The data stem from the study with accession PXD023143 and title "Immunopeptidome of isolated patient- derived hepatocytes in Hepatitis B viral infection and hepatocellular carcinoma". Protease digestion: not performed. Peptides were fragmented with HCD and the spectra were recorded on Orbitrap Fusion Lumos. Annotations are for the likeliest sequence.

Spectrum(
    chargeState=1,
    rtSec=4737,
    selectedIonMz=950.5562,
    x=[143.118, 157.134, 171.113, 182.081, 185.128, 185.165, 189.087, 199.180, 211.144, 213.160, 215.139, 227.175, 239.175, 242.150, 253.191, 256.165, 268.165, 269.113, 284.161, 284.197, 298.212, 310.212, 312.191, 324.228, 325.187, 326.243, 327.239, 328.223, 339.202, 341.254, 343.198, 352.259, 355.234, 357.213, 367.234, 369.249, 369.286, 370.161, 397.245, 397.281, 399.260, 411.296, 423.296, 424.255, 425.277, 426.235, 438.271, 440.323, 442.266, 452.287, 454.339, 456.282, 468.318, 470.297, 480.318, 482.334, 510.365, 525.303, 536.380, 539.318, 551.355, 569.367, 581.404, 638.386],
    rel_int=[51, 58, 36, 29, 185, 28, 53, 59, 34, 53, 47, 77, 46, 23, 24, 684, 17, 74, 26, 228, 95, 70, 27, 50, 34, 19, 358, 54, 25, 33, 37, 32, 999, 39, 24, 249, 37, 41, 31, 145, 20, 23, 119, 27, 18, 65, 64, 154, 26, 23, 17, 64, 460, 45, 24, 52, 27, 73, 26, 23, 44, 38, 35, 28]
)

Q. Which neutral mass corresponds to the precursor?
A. 949.549 Da, calculated as (m/z − 1.00728) × 1.

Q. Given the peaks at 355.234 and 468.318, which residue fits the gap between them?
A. They sit 113.084 apart, and that matches leucine or isoleucine (L/I) (residue mass 113.084).

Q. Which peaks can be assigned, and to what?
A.
- 182.081: y1
- 269.113: y2
- 370.161: y3
- 185.128: b2
- 256.165: b3
- 355.234: b4
- 468.318: b5
- 581.404: b6
- 157.134: a2
- 327.239: a4
- 440.323: a5
- 143.118: AV-CO internal
- 171.113: AV internal
- 185.165: VI-CO internal
- 189.087: TS internal
- 199.180: II-CO internal
- 213.160: VI internal
- 215.139: IT internal
- 227.175: II internal
- 284.197: LAV internal
- 310.212: IIT-H2O internal
- 326.243: VII internal
- 328.223: IIT internal
- 397.281: LAVI internal

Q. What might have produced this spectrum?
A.
1. ALAVIITSY 0.99

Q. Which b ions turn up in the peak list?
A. b2, b3, b4, b5 and b6.

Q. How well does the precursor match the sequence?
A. The error is +0.5 ppm relative to the theoretical m/z of 950.5557.

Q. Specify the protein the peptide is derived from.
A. Renin receptor (ATP6AP2, O75787), residues 318 to 326.